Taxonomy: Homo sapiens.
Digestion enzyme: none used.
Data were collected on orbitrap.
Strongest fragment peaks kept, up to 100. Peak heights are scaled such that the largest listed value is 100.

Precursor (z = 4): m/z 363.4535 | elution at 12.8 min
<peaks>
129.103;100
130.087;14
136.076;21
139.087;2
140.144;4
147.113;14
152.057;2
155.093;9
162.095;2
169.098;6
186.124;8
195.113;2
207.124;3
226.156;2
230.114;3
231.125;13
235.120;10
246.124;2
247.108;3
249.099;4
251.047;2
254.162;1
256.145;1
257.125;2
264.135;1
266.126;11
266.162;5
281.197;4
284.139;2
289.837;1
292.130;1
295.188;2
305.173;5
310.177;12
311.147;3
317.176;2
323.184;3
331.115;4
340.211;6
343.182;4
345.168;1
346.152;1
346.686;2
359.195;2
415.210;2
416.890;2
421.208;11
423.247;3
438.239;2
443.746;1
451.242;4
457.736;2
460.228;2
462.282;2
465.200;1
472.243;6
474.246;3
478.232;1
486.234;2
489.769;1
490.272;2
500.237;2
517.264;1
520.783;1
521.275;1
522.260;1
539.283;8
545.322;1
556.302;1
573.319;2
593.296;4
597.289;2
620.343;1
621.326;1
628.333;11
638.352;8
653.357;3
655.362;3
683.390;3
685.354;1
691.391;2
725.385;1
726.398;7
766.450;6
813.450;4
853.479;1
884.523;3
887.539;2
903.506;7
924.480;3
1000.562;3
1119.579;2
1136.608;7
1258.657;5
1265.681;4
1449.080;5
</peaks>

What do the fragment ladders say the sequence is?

Neutral mass 1449.785 Da (precursor m/z 363.4535, 4+).

y series from the C-terminal end, starting value H2O + H+ (19.018):
y1 147.113: +128.095 = K
y2 310.177: +163.064 = Y
y3 438.239: +128.062 = Q
y4 539.283: +101.044 = T
y5 638.352: +99.069 = V
y6 766.450: +128.098 = K
y7 903.506: +137.056 = H
y8 1000.562: +97.056 = P
y10 1265.681: +265.119 = possibly H + Q (order not shown)
Interval from the last y ion to the full peptide (MH+): 185.11 = possibly G + K (order not shown)

b series, N-terminal residue first, counted from a proton (1.007):
b2 186.124: +185.117 = possibly G + K (order not shown)
b3 323.184: +137.060 = H
b4 451.242: +128.058 = Q
b6 685.354: +234.112 = possibly A + Y, or F + S, or H + P (order not shown)
b7 813.450: +128.096 = K

These steps get as far as [185.117 Da]HQPHKVTQYK, leaving the gaps open.

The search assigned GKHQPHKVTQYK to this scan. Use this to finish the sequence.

GK weighs 185.116, for the gap of 185.117.
Total: 1449.784 Da calculated, 1449.785 Da from the precursor.

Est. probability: 99%
Fragment annotation:
mz,ion
129.103,y1-H2O+
130.087,y1-NH3+
136.076,immonium Y
147.113,y1+
162.095,b3++
169.098,b2-NH3+
186.124,b2+
295.188,a3+
305.173,b3-H2O+
310.177,y2+
317.176,y10++++
323.184,b3+
343.182,b6++
359.195,prec-NH3++++
421.208,y3-NH3+
423.247,a4+
438.239,y3+
443.746,y7-NH3++
451.242,b4+
462.282,internal-PHKV
500.237,internal-HQPH
521.275,y4-H2O+
522.260,y4-NH3+
539.283,y4+
556.302,y9-NH3++
620.343,y5-H2O+
621.326,y5-NH3+
638.352,y5+
685.354,b6+
691.391,internal-PHKVTQ
766.450,y6+
813.450,b7+
903.506,y7+
1000.562,y8+
1265.681,y10+